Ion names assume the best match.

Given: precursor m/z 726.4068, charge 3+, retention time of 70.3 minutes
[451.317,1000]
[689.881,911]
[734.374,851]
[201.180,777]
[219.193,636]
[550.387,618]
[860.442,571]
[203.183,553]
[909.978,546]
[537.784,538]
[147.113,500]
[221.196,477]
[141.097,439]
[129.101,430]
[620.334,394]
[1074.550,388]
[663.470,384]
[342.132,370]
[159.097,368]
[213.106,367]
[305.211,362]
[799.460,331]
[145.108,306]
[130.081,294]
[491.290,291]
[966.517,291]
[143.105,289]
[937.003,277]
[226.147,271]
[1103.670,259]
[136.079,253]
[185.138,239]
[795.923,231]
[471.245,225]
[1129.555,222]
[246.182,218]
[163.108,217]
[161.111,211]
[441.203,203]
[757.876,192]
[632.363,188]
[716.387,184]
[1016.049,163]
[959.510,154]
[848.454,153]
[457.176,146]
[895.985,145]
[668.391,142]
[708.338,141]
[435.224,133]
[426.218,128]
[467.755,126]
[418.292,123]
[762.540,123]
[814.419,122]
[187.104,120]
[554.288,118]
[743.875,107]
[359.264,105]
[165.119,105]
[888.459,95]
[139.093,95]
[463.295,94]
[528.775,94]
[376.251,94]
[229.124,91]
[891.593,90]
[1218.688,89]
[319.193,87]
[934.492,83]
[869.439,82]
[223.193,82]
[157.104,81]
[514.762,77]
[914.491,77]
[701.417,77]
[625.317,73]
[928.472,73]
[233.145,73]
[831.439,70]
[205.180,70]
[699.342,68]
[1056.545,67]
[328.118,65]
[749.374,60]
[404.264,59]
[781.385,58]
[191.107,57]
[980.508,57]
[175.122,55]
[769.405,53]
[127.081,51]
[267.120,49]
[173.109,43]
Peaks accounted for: 451.317: y1, 550.387: y2, 537.784: b6++, 1074.550: b6, 663.470: y3, 342.132: int PDE, 305.211: whole tag, 1103.670: y7, 757.876: b10++, 959.510: b5, 708.338: b9++, 762.540: y4, 814.419: b11++, 528.775: b6-H2O++, 891.593: y5, 1218.688: y8, 699.342: b9-H2O++, 1056.545: b6-H2O, 749.374: b10-NH3++
ID: WENPK(itraq8)DPDEVLVK(itraq8), near certain
PTMs: an iTRAQ 8-plex tag on K5 and an iTRAQ 8-plex tag on K13
Chemical formula: C85[13C]14H157N23[15N]2O29
Precursor mass error: -0.2 ppm
Observed mass: 2176.199 Da
Order not fixed by the main ion series: W1-K5, P7-D8

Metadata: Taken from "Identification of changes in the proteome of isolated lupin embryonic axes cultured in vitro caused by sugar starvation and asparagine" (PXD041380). The study's record names Lupinus albus and Lupinus mutabilis. Experimental condition: material: embryonic axes; time: 96 h in vitro culture; medium: Heller medium. Protein cleavage by trypsin. These spectra were measured on Q Exactive.